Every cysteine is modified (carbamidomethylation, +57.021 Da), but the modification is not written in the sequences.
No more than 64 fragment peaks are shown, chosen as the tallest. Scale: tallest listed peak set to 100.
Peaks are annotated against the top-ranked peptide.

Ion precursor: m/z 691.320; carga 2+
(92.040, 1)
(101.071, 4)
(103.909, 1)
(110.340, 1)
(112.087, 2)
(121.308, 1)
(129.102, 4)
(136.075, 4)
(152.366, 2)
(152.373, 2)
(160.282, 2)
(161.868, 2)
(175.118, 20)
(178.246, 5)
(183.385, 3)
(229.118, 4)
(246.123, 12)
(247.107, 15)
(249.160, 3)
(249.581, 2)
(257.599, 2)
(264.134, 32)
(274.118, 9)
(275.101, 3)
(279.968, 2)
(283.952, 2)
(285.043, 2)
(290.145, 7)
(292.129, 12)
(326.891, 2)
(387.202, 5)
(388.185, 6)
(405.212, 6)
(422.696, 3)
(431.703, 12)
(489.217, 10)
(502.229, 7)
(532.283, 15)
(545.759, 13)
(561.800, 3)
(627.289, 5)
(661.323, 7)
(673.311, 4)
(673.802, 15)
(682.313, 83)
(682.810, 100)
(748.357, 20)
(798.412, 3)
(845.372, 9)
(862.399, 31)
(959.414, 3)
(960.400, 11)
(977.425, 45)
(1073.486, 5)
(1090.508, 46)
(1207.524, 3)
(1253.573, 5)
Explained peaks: 101.071 a1, 112.087 immonium R-17, 136.075 immonium Y, 175.118 y1, 229.118 internal LD, 264.134 a2, 274.118 b2-18, 275.101 b2-17, 290.145 y2, 292.129 b2, 387.202 b3-18, 388.185 b3-17, 405.212 b3, 422.696 y7-18^2, 431.703 y7^2, 489.217 y8^2, 502.229 b4-18, 532.283 y4, 545.759 y9^2, 627.289 y10^2, 661.323 y5, 682.313 p-18^2, 682.810 p-17^2, 748.357 y6, 845.372 y7-17, 862.399 y7, 959.414 y8-18, 960.400 y8-17, 977.425 y8, 1073.486 y9-17, 1090.508 y9, 1207.524 b10, 1253.573 y10
Peptide: QYLDNSENKDR - almost certain
Modifications: none; Formula: C56H88N18O23; Matched intensity: 86%; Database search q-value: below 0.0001; Order taken from the database: N8-K9

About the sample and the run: Biological source: Prevotella intermedia ATCC 25611 = DSM 20706. Sample conditions: strain: ATCC 25611. Enzymatic digestion was performed using trypsin. What were the spectra measured on? Orbitrap Fusion Lumos.